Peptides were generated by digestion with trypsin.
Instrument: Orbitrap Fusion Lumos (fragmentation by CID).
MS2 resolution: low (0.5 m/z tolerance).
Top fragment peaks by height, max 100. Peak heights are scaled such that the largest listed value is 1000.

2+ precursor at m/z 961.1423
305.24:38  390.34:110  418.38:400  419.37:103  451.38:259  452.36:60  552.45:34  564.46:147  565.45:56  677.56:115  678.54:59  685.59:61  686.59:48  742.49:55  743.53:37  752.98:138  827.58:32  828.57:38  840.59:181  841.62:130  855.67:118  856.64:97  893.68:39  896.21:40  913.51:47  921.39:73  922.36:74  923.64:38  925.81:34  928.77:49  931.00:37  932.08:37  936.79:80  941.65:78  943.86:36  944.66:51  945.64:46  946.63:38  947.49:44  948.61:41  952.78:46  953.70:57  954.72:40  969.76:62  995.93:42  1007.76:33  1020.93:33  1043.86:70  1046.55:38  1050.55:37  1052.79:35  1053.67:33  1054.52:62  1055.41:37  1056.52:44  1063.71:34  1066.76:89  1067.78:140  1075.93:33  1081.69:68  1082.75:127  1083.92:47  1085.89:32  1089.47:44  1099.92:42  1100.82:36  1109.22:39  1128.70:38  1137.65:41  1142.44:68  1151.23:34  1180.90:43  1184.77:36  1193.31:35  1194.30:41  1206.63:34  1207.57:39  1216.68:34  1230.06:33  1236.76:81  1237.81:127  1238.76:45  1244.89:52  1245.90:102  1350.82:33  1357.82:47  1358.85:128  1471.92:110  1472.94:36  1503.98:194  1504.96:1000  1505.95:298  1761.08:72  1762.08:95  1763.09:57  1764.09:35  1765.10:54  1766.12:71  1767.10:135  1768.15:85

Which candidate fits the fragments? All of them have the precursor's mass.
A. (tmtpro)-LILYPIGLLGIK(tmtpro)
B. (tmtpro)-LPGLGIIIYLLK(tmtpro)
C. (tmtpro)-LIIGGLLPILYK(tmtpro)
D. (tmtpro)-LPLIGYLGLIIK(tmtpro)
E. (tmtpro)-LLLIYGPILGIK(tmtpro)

B
Ion matches (b and y): 7 for A, 16 for B, 7 for C, 9 for D and 7 for E.

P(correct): 0.99
Annotation: y1 +K(tmtpro) 451.38; y2 +L 564.46; y3 +L 677.56; y4 +Y 840.59; y5 +I 953.70; y6 +I 1066.76; y8 +GI 1236.76; y11 +PGL 1503.98; y11^2 752.98; b1 +(tmtpro)-L 418.38; b4 +PGL 685.59; b5 +G 742.49; b6 +I 855.67; b8 +II 1081.69; b9 +Y 1244.89; b8-18 1063.71; a1 390.34; a6 827.58; b1 M+1 419.37; y1 M+1 452.36; y2 M+1 565.45; y3 M+1 678.54; y5 M+1 954.72